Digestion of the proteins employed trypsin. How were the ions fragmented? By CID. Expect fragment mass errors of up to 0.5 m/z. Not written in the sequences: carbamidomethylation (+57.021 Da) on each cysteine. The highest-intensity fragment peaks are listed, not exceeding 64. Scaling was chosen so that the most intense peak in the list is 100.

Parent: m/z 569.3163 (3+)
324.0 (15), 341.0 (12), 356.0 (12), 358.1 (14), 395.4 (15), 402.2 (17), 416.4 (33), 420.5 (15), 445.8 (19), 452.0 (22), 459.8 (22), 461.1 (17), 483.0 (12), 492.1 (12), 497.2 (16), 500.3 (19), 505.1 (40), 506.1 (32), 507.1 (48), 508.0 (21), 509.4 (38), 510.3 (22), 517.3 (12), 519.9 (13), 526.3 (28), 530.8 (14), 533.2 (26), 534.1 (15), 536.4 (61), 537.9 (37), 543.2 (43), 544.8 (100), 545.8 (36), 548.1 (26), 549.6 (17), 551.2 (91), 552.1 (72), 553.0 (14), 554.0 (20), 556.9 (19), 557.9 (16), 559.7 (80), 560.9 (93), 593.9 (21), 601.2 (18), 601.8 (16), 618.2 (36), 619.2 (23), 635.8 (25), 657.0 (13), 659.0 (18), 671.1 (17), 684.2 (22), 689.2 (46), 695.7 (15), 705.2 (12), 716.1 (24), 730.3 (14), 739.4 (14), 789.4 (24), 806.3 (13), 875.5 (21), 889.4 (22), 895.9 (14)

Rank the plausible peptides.
KAVAHQPVSVAIDASGR
Confidence: 99%

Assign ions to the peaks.
m/z 416.4: b8++
m/z 459.8: b9++
m/z 505.1: y5
m/z 507.1: b5
m/z 508.0: b5 13C
m/z 509.4: b10++
m/z 536.4: y11++
m/z 544.8: b11++
m/z 601.2: y6-NH3 or b12++
m/z 618.2: y6
m/z 659.0: b13++
m/z 689.2: y7
m/z 789.4: y16++

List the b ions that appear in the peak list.
b5, b8, b9, b10, b11 and b13.